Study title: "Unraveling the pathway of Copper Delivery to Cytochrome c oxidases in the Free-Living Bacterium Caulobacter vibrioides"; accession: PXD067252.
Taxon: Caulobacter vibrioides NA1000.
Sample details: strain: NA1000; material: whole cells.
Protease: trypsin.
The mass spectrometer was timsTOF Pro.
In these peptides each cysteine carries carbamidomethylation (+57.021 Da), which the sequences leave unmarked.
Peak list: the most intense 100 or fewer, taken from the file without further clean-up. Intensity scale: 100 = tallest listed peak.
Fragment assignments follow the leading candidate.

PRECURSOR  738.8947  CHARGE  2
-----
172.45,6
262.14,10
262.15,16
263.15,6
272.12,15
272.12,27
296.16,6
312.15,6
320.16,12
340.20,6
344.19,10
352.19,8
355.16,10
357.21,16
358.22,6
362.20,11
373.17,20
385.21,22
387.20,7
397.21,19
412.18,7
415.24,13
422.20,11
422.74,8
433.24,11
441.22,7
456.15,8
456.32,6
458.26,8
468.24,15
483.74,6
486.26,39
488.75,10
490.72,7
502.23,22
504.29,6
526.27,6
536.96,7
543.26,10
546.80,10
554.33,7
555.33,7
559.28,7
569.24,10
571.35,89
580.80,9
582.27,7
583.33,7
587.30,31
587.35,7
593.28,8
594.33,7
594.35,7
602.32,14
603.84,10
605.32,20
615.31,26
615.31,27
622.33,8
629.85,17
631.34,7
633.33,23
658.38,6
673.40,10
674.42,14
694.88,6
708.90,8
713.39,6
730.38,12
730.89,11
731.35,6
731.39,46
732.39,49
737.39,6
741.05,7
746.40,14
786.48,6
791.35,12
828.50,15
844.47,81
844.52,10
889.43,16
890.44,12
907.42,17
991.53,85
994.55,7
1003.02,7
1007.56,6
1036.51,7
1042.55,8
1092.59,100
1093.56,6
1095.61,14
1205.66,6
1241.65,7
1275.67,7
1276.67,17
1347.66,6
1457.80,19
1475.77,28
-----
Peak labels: 262.15 -> y(2) | 571.35 -> y(5) | 731.39 -> y(6) | 844.47 -> y(7) | 422.74 -> y(7)++ | 991.53 -> y(8) | 1092.59 -> y(9) | 546.80 -> y(9)++ | 1205.66 -> y(10) | 272.12 -> b(3) | 385.21 -> b(4) | 486.26 -> b(5) | 633.33 -> b(6) | 746.40 -> b(7) | 344.19 -> y(3)-NH3 | 554.33 -> y(5)-NH3 | 713.39 -> y(6)-H2O | 594.33 -> y(10)-H2O++ | 629.85 -> y(11)-H2O++ | 694.88 -> y(12)-NH3++ | 468.24 -> b(5)-H2O | 615.31 -> b(6)-H2O | 357.21 -> a(4) | 458.26 -> a(5) | 730.38 -> parent-NH3++ | 362.20 -> LTF internal | 433.24 -> ALTF internal
Possible peptides:
1. AEALTFLCPLVSR (confident)
Chemical formula: C66H109N17O19S
Calculated monoisotopic mass: 1475.7806 Da
Precursor error: -3.9 ppm
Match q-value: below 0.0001
Protein: Diacylglycerol kinase related protein (CCNA_03670, A0A0H3CCS9)
Location: 184-196
Precursor neutral mass: 1475.775 Da
Order not shown by the fragments: A1-A3, P9-V11, S12-R13